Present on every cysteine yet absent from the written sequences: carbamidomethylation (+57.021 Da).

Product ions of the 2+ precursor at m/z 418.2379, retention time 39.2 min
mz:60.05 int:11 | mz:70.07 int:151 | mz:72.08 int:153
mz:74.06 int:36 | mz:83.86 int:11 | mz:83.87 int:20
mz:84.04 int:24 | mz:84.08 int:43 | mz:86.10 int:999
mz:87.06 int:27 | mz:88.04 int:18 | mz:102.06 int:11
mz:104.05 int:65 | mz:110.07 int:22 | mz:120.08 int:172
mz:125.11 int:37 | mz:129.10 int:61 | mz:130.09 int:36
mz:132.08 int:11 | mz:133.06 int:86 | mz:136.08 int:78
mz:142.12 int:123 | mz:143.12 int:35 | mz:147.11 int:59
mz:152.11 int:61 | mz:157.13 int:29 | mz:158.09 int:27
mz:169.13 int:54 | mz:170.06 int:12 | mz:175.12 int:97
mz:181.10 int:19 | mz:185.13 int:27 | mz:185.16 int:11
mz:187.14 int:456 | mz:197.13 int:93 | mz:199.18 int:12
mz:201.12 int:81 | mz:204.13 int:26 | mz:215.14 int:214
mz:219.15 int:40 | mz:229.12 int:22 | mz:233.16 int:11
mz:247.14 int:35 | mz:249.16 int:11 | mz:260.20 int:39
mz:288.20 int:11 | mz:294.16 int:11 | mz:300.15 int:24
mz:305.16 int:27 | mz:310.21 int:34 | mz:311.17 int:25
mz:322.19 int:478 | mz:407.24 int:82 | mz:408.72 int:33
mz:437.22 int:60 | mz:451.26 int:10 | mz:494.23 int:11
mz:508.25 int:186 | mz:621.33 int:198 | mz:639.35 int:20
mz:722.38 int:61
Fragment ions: y1 +R = 175.12, y2 +F = 322.19, y3 +D = 437.22, y4 +A = 508.25, y5 +I = 621.33, y5++ = 311.17, y6 +T = 722.38, b2 +LT = 215.14, y1-NH3 = 158.09, y2-NH3 = 305.16, b2-H2O = 197.13, b3-H2O = 310.21, a2 = 187.14, int(IA-CO) = 157.13, int(IA) = 185.13, int(IAD) = 300.15, immonium T = 74.06, immonium L/I = 86.10, immonium D = 88.04, immonium F = 120.08
Candidate peptides:
#1 LTIADFR: confident, 99%
Chemical formula: C38H62N10O11; Backbone bonds with an ion: 6 of 6; Protein match: Transferrin (PSYICH_LOCUS2800, A0A9P0CH47); Taxon: Psylliodes chrysocephalus; Neutral mass: 834.461 Da; Order not shown by the fragments: none

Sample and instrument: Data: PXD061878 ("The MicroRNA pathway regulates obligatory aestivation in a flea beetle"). Species: Psylliodes chrysocephalus. The sample: material: whole body, adult females (pool of 4). The peptides result from digestion with trypsin. Precursors were fragmented using HCD; instrument: Q Exactive.